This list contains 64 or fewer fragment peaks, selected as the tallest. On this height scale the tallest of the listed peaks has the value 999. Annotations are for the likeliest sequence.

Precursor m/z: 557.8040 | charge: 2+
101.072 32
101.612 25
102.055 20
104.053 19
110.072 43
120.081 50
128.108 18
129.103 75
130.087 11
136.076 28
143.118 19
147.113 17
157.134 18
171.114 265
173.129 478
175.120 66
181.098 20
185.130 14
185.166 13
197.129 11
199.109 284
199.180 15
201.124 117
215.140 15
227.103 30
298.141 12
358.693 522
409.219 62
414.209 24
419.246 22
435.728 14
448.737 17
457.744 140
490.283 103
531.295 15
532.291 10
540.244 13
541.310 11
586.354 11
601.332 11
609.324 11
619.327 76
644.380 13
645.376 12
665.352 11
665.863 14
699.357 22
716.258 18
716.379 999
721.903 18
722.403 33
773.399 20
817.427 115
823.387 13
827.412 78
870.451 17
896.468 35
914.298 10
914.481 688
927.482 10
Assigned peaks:
102.06 immonium E
104.05 immonium M
157.13 int. AL-CO
171.11 int. PT-CO
173.13 a2
175.12 y1
181.10 int. PT-H2O
185.13 int. AL
197.13 int. VP
199.11 int. PT
201.12 b2
227.10 int. PE
298.14 int. PEA
358.69 y6^2+
409.22 y7^2+
419.25 y3
448.74 y8-H2O^2+
457.74 y8^2+
490.28 y4
609.32 int. PTPEAL
619.33 y5
699.36 y6-NH3
716.38 y6
817.43 y7
896.47 y8-H2O
914.48 y8
Proposed sequence: TVPTPEALMR [0.99]
Mods: none
Chemical formula: C48H83N13O15S
Calculated mass: 1113.5852 Da
Error: +7.4 ppm
Bond coverage: 7 of 9
Protein's organism: Nitratidesulfovibrio vulgaris
Measured neutral mass: 1113.593 Da

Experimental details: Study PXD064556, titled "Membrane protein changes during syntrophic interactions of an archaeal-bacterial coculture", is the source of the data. Organisms in this study: Nitratidesulfovibrio vulgaris str. Hildenborough and Methanococcus maripaludis S2. Recorded for this sample: material: whole cells; medium: CCMA medium, anaerobic, 37 °C; time: stationary phase. The digest was prepared with trypsin. Which instrument and fragmentation? Orbitrap Exploris 480 and HCD.